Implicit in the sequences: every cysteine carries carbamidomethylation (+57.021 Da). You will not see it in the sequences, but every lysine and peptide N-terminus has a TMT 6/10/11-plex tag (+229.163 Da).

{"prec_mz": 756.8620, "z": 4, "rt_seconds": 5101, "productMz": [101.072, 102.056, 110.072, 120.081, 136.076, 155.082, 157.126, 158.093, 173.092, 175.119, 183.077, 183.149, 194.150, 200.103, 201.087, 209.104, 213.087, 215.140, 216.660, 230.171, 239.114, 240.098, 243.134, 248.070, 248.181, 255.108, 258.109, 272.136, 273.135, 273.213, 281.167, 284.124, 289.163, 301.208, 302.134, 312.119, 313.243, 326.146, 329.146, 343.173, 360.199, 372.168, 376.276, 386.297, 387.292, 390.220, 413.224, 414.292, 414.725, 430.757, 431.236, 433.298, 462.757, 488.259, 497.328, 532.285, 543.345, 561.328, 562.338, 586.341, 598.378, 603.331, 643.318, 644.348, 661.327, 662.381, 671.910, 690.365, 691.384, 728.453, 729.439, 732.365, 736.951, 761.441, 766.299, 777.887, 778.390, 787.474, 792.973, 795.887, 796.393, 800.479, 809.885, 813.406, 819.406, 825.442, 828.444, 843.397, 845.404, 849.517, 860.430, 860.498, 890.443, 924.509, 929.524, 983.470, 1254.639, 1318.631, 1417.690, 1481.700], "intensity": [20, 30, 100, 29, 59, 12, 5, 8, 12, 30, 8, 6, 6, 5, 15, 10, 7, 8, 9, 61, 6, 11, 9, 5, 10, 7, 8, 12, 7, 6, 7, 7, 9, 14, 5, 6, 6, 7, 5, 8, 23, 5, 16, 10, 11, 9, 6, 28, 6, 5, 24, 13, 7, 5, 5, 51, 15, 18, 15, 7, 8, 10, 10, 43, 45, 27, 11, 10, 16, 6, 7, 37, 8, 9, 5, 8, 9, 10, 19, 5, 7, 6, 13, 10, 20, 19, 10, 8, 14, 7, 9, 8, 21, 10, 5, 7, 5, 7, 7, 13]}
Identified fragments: 175.119: y(1) +R, 289.163: y(2) +N, 360.199: y(3) +A, 431.236: y(4) +A, 532.285: y(5) +T, 661.327: y(6) +E, 732.365: y(7) +A, 860.430: y(8) +Q, 301.208: b(1) +A, 414.292: b(2) +I, 561.328: b(3) +M(ox), 662.381: b(4) +T, 825.442: b(5) +Y, 924.509: b(6) +V, 1318.631: b(9) +SCF, 1481.700: b(10) +Y, 809.885: b(11)++ +H, 845.404: b(12)++ +A, 158.093: y(1)-NH3, 272.136: y(2)-NH3, 343.173: y(3)-NH3, 413.224: y(4)-H2O, 643.318: y(6)-H2O, 843.397: y(8)-NH3, 497.328: b(3)-CH4SO, 598.378: b(4)-CH4SO, 761.441: b(5)-CH4SO, 1254.639: b(9)-CH4SO, 273.213: a(1), 386.297: a(2), 155.082: int TA-H2O, 173.092: int TA, 183.077: int AE-H2O, 200.103: int QA, 201.087: int AE, 209.104: int HA, 240.098: int EQ-H2O, 248.070: int SC, 258.109: int EQ, 284.124: int AET-H2O, 302.134: int AET, 329.146: int AEQ, 372.168: int YHA, 101.072: imm Q, 102.056: imm E, 110.072: imm H, 120.081: imm F, 136.076: imm Y, 230.171: tag ion
Proposed sequence: AIM(ox)TYVSCFYHAFAGAEQAETAANR, firm
Molecular formula: C130[13C]4H199N34[15N]O41S2; Share of listed intensity explained: 65%; Cleavages seen: 18 of 24; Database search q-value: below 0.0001; Precursor neutral mass: 3023.419 Da; Order taken from the database: S7-F9, F13-E17

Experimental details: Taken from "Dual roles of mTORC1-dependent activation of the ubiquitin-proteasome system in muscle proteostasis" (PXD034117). Sample: Mus musculus. The sample: material: skeletal muscle. Enzyme: trypsin. For these measurements the instrument was Q Exactive HF.